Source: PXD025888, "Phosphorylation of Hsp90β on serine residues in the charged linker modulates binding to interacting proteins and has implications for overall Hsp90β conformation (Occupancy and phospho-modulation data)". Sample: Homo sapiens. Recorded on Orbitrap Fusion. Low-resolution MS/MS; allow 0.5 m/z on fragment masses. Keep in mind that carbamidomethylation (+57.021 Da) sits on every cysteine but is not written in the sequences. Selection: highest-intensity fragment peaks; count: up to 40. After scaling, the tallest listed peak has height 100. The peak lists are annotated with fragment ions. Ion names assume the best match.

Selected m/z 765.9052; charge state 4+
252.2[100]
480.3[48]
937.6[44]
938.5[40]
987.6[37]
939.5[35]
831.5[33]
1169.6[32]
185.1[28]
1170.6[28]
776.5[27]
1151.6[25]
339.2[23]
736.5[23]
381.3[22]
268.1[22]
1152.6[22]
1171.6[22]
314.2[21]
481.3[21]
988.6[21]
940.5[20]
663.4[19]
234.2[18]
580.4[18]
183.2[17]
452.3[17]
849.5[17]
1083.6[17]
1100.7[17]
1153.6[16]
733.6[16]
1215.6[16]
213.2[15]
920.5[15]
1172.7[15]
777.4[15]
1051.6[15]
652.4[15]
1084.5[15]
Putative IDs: no reliable match